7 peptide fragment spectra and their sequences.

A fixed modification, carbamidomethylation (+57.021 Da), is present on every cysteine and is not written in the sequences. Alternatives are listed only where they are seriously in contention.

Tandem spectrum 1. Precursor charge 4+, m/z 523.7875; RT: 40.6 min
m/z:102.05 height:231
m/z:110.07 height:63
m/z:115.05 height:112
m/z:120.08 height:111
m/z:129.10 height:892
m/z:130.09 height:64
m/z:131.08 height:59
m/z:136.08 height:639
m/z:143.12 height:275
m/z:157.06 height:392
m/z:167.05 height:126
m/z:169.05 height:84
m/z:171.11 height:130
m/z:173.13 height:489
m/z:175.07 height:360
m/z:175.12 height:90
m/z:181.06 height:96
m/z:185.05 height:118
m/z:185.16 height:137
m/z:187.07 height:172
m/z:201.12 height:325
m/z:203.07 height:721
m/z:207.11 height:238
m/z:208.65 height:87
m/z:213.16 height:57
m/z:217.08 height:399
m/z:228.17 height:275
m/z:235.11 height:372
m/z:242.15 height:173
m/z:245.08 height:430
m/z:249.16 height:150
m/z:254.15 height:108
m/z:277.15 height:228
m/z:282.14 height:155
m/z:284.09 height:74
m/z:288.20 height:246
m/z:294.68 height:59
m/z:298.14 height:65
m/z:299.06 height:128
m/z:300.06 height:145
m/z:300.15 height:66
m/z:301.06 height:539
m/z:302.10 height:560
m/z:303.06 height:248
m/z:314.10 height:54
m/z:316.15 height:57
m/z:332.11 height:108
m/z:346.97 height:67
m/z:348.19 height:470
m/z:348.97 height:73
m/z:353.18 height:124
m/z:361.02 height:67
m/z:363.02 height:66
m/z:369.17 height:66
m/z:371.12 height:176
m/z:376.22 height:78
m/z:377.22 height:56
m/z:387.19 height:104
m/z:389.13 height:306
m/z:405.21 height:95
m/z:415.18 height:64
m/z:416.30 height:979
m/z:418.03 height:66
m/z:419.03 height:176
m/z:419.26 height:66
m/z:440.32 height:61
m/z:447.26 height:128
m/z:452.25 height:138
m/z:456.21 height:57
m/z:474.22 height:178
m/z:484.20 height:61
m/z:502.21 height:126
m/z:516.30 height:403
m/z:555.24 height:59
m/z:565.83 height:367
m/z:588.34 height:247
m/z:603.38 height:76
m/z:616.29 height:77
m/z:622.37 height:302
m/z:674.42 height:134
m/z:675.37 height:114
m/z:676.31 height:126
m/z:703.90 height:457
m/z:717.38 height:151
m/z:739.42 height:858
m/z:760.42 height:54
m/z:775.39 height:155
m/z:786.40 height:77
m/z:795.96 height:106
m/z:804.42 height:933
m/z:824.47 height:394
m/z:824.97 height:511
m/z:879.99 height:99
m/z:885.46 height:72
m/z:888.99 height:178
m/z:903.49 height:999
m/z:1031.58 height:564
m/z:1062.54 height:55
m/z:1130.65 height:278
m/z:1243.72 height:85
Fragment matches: y8 at 903.49; y3 at 416.30; y7 at 804.42; y1-H2O at 129.10; y13²⁺ at 739.42; internal SD at 203.07; immonium Y at 136.08; y9 at 1031.58; internal DEG at 302.10; y15²⁺ M+1 at 824.97; a2 at 173.13; internal IAY at 348.19; y12²⁺ at 703.90; internal DE at 245.08; y9²⁺ at 516.30; internal SE at 217.08; y15²⁺ at 824.47; internal AY at 235.11; y10²⁺ at 565.83; internal SD-CO at 175.07; b2 at 201.12; internal SDEG at 389.13; y11²⁺ at 622.37; y10 at 1130.65; internal VK at 228.17; internal GI-CO at 143.12; y5 at 588.34; internal AY-CO at 207.11; immonium E at 102.05; internal YL at 277.15; a5 at 474.22; y16²⁺ at 888.99; internal GIA at 242.15; internal EG at 187.07; internal EGI-H2O at 282.14; y6 at 717.38; internal YL-CO at 249.16; y8²⁺ at 452.25; internal LV-CO at 185.16; internal GI at 171.11; internal AYLV at 447.26; b5 at 502.21; internal SD-H2O at 185.05; internal SDE at 332.11; y14²⁺ at 795.96; y16-H2O²⁺ at 879.99; internal GIAY at 405.21; y3²⁺ at 208.65; internal YLV at 376.22; internal DEG-H2O at 284.09; internal EGI at 300.15; b3-H2O at 298.14; y1-NH3 at 130.09; internal DEGI at 415.18; internal LVKV at 440.32; b5-H2O at 484.20; y5²⁺ at 294.68; internal LV at 213.16; b3 at 316.15; internal SDE-H2O at 314.10
Best match: ISDEGIAYLVKVSEGDLRK (0.99)
Precursor mass error: -0.1 ppm
Explained intensity: 79%
Taxon: Homo sapiens
Order not fixed by the main ion series: I1-S2, G15-D16, L17-K19

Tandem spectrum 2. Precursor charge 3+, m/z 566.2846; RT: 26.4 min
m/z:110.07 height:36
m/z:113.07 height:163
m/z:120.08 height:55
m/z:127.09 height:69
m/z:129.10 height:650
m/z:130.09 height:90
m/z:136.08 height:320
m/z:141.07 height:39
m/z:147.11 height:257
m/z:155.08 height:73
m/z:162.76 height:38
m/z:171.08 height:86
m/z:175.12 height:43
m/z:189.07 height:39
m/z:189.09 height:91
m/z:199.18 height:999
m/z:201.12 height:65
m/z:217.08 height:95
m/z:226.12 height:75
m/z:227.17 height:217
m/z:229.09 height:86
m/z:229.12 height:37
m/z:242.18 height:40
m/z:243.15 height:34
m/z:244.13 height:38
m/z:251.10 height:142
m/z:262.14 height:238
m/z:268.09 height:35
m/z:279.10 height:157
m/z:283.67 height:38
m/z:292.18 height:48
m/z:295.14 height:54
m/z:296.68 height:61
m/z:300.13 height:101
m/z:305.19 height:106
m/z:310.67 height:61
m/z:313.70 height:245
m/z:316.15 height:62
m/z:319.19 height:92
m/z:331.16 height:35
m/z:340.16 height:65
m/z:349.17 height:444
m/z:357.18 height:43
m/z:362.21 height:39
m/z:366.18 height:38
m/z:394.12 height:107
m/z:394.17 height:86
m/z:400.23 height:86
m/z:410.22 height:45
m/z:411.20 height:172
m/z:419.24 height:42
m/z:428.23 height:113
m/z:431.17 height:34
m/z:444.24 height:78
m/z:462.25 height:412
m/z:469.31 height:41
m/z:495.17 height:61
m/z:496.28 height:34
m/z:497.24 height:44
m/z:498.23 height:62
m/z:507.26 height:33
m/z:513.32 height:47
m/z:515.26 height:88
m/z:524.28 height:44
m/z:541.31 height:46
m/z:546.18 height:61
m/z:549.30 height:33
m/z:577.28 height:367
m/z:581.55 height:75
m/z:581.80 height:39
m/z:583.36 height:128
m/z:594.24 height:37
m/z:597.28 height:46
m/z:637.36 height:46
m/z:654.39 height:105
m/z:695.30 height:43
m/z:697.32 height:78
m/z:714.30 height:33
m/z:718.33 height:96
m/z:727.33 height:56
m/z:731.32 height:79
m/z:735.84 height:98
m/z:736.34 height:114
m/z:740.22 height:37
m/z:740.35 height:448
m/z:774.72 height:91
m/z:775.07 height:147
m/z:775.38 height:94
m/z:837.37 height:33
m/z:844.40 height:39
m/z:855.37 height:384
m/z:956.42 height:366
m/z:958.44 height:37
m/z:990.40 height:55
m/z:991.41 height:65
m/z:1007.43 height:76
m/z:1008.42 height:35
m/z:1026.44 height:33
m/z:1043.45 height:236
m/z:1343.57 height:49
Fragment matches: a2 at 199.18; y1-H2O at 129.10; y6 at 740.35; y3 at 349.17; y4 at 462.25; y7 at 855.37; y5 at 577.28; y8 at 956.42; immonium Y at 136.08; y1 at 147.11; y2 at 262.14; y9 at 1043.45; b2 at 227.17; internal DY at 279.10; internal DY-CO at 251.10; b5 at 583.36; y13²⁺ M+1 at 736.34; internal KNNA at 428.23; internal DYD at 394.12; b6 at 654.39; internal NNA at 300.13; y13²⁺ at 735.84; internal TD at 217.08; b6-NH3²⁺ at 319.19; internal ST at 189.09; y1-NH3 at 130.09; internal ST-H2O at 171.08; internal NN at 229.09; y4-H2O at 444.24; internal LS at 201.12; internal DLS at 316.15; internal TDYD at 495.17; y13-NH3²⁺ at 727.33; b5²⁺ at 292.18; b6-NH3 at 637.36; internal KNN at 357.18; b4 at 469.31; internal IK at 242.18; b7-H2O²⁺ at 362.21; b5-NH3²⁺ at 283.67; y2-H2O at 244.13; internal DL at 229.12; y3-H2O at 331.16; internal KN at 243.15; internal DLSD at 431.17
Best match: LIKNNASTDYDLSDK (0.99)
Precursor mass error: +0.3 ppm
Explained intensity: 69%
Taxon: Homo sapiens
Order not fixed by the main ion series: K3-N4

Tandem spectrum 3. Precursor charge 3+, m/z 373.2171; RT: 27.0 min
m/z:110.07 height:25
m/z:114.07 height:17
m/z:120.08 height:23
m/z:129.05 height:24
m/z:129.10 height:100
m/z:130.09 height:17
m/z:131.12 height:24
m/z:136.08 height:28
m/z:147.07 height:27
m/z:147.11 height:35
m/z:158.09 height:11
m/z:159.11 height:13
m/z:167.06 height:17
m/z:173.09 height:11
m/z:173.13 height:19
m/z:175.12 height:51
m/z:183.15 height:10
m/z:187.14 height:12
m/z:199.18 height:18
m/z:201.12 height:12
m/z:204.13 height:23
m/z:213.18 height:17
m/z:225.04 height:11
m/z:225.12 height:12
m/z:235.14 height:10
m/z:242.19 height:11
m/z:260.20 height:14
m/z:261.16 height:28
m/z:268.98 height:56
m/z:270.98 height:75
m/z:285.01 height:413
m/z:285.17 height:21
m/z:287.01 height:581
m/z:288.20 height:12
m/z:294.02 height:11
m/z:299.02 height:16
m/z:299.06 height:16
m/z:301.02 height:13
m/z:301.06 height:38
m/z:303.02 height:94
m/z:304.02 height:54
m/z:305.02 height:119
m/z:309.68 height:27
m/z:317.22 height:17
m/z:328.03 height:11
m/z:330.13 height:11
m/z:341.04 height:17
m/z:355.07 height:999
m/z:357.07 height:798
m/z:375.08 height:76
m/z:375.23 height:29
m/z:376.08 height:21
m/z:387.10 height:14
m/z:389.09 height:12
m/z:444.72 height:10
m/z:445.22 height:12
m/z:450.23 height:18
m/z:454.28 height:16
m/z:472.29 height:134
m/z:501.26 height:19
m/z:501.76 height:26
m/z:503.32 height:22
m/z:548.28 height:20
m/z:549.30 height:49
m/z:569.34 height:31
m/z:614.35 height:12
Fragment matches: y4 at 472.29; y1 at 175.12; b5 at 549.30; y5 at 569.34; y3 at 375.23; immonium Y at 136.08; y5²⁺ at 285.17; b4 at 450.23; y4-H2O at 454.28; y2 at 288.20; y1-NH3 at 158.09
Best match: TGKYVPPSLR (0.90)
Precursor mass error: +0.3 ppm
Explained intensity: 9%
Taxon: Homo sapiens
Order not fixed by the main ion series: T1-Y4

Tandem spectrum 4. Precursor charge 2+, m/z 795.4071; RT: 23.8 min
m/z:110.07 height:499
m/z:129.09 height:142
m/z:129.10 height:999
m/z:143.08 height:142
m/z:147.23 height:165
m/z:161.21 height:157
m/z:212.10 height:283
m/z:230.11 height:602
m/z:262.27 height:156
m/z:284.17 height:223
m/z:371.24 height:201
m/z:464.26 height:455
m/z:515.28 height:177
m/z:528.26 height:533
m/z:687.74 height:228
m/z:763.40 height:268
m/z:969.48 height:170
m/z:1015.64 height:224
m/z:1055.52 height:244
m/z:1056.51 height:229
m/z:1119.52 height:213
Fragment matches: y1-H2O at 129.10; b3 at 230.11; y4 at 528.26; immonium H at 110.07; y4-CH4SO at 464.26; b3-H2O at 212.10; prec-CH4SO²⁺ at 763.40; y9-CH4SO at 1055.52; y2 at 284.17; y9 at 1119.52; b2 at 143.08
Best match: AASLKSNYNLPM[Oxidation]HK (0.90)
Precursor mass error: -2.2 ppm
Explained intensity: 71%
Taxon: Homo sapiens
Order not fixed by the main ion series: L4-K5, S6-L10, P11-M12, H13-K14

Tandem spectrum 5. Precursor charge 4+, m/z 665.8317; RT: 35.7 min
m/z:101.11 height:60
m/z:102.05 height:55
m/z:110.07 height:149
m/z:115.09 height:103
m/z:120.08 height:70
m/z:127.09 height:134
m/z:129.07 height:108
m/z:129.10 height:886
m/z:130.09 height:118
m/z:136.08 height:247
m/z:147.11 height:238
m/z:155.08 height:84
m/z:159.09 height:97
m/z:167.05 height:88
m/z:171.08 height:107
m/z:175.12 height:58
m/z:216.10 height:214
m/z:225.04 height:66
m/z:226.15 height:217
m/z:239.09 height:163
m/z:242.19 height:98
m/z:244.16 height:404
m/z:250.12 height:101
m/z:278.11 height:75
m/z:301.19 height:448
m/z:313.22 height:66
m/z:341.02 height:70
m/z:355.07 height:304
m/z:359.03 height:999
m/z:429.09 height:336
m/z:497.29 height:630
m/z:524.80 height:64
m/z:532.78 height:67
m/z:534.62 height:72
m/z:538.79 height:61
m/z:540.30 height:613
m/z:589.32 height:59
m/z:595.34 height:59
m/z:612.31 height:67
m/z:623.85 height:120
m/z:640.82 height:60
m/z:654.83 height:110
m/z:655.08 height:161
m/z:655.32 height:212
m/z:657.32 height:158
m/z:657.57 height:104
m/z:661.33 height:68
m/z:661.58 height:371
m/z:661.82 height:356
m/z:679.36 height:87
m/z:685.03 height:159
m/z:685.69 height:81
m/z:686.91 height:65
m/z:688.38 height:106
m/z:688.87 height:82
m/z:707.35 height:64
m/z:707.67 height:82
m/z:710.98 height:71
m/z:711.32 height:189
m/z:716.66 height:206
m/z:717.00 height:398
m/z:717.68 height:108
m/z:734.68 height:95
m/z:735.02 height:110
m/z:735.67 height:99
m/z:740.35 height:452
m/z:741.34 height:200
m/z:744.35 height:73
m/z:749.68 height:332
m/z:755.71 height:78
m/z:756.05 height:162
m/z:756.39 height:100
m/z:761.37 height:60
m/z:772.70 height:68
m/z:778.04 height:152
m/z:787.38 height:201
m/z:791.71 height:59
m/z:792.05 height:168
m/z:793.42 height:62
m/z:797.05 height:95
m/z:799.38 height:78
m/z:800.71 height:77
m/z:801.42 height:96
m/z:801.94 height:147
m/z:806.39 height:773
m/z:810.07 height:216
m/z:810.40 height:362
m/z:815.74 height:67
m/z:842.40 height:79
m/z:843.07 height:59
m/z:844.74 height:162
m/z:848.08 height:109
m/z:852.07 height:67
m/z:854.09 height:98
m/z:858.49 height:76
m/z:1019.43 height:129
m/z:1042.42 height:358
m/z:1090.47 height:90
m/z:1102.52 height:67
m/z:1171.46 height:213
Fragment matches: y1-H2O at 129.10; b20³⁺ at 806.39; y13³⁺ at 497.29; y14³⁺ at 540.30; y3 at 301.19; y2 at 244.16; b17³⁺ M+1 at 717.00; prec-NH3⁴⁺ at 661.58; b8 at 1042.42; prec-NH3⁴⁺ M+1 at 661.82; b18³⁺ at 749.68; immonium Y at 136.08; y1 at 147.11; y2-H2O at 226.15; b2 at 216.10; b9 at 1171.46; b17³⁺ at 716.66; b19³⁺ at 787.38; y17³⁺ at 685.03; immonium H at 110.07; y1-NH3 at 130.09; immonium W at 159.09; prec-H2O⁴⁺ at 661.33; y10²⁺ at 532.78; y20³⁺ at 815.74; immonium K at 101.11; immonium E at 102.05
Best match: TNYNDRYDEIRRHWGGNVLGPK (0.90)
Precursor mass error: -1.0 ppm
Explained intensity: 46%
Taxon: Homo sapiens
Order not fixed by the main ion series: T1-N2, Y3-D5, R6-D8, I10-R12, H13-N17

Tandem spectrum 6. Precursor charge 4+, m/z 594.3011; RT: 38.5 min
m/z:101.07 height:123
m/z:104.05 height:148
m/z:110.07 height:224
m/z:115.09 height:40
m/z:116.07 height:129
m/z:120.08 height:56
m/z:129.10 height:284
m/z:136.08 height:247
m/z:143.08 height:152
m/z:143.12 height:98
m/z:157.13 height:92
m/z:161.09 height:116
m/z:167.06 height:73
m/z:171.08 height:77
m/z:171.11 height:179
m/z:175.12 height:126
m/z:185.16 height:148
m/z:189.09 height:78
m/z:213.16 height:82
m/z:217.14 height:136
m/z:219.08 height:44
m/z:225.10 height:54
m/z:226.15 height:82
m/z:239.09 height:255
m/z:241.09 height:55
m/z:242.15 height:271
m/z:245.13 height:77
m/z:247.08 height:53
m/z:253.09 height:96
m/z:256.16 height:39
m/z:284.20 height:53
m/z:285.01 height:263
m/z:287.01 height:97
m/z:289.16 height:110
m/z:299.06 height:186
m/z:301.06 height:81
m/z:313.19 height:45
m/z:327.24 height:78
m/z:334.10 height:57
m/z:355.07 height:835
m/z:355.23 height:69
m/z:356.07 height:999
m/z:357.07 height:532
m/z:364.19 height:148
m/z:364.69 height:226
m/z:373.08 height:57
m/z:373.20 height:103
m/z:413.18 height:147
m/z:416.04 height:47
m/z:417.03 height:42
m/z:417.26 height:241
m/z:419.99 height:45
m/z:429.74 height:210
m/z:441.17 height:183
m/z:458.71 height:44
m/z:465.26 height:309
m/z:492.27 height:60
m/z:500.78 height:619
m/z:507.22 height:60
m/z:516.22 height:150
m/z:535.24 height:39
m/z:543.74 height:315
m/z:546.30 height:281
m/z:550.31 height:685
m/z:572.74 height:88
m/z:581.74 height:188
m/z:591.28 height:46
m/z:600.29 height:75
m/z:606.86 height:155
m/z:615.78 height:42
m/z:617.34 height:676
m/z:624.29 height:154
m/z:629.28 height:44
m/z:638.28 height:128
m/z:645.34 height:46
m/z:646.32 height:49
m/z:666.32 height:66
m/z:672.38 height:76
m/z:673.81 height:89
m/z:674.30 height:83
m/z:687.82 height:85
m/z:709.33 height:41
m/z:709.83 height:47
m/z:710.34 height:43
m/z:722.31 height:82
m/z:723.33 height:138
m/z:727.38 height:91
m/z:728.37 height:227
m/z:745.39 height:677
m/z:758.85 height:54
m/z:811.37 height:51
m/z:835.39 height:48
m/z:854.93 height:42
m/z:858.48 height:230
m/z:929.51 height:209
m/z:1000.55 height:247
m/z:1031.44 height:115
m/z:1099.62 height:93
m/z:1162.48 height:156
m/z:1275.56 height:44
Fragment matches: y10²⁺ at 550.31; y6 at 745.39; y5 at 617.34; y9²⁺ at 500.78; y8²⁺ at 465.26; y4 at 546.30; internal IQ at 242.15; immonium Y at 136.08; y9 at 1000.55; y3 at 417.26; y7 at 858.48; y6-NH3 at 728.37; y6-NH3²⁺ at 364.69; immonium H at 110.07; y7²⁺ at 429.74; y8 at 929.51; b10²⁺ at 581.74; b4 at 441.17; internal VA at 171.11; b10 at 1162.48; y11²⁺ at 606.86; internal AA at 143.08; b9²⁺ at 516.22; internal IV-CO at 185.16; immonium M at 104.05; y6-H2O²⁺ at 364.19; a4 at 413.18; b13²⁺ at 723.33; internal MI-CO at 217.14; b11²⁺ at 638.28; y1 at 175.12; immonium Q at 101.07; a2 at 161.09; b9 at 1031.44; y2 at 289.16; y6²⁺ at 373.20; internal VA-CO at 143.12; internal DH at 253.09; y10 at 1099.62; y6-H2O at 727.38; b10-H2O²⁺ at 572.74; b12²⁺ at 687.82; internal PKYSDM at 722.31; internal IV at 213.16; internal PK at 226.15; b2 at 189.09; b2-H2O at 171.08; internal MI at 245.13; y12²⁺ at 672.38; internal IVAA at 355.23; b6 at 666.32; b9-H2O²⁺ at 507.22; y9-NH3²⁺ at 492.27; internal SDM at 334.10; b14²⁺ at 758.85; internal DH-CO at 225.10; internal IVA at 284.20; internal DM at 247.08; b7-H2O at 811.37; internal PKYSD at 591.28; y17³⁺ at 645.34; internal AIQ at 313.19; b11-H2O²⁺ at 629.28; b11 at 1275.56; b8²⁺ at 458.71; internal DM-CO at 219.08; internal AA-CO at 115.09; internal AAI at 256.16
Best match: STDHPKYSDMIVAAIQAEKNR (0.99)
Precursor mass error: +0.3 ppm
Explained intensity: 67%
Taxon: Homo sapiens
Order not fixed by the main ion series: S1-T2, D3-H4, P5-K6, Y7-S8

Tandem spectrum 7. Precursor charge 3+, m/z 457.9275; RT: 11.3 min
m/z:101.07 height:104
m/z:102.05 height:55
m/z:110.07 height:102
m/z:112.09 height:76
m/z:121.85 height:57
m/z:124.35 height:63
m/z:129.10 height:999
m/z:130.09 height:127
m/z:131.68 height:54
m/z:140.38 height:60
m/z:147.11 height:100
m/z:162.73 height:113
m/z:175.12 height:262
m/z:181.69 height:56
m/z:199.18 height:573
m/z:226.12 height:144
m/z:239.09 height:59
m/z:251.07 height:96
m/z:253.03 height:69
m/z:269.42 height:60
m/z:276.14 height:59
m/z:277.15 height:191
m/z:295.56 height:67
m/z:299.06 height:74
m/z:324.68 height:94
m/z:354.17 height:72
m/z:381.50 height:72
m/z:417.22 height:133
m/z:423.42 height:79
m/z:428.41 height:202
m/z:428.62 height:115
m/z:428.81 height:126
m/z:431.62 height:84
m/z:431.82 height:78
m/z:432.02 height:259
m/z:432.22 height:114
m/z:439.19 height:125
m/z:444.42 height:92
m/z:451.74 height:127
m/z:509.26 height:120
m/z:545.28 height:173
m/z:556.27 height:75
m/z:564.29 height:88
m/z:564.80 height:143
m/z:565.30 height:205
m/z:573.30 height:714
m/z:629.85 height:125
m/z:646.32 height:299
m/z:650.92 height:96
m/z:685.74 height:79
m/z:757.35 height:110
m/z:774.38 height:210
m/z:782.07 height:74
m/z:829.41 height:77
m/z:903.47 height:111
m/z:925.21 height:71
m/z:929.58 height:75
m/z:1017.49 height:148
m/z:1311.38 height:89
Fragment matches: y9²⁺ at 573.30; a2 at 199.18; y5 at 646.32; y1 at 175.12; y6 at 774.38; y4 at 545.28; y9-NH3²⁺ at 564.80; y3 at 417.22; y7²⁺ at 451.74; y10²⁺ at 629.85; y8²⁺ at 509.26; y6-NH3 at 757.35; immonium Q at 101.07; y9-H2O²⁺ at 564.29; immonium R-NH3 at 112.09
Best match: LIKDKQTQQNR (0.99)
Precursor mass error: -1.7 ppm
Explained intensity: 38%
Taxon: Homo sapiens
Order not fixed by the main ion series: Q9-N10

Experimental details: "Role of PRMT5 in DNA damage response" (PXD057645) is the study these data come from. Sample from Homo sapiens. The digestion used trypsin. Note that the data were acquired on Orbitrap Exploris 240 with HCD fragmentation.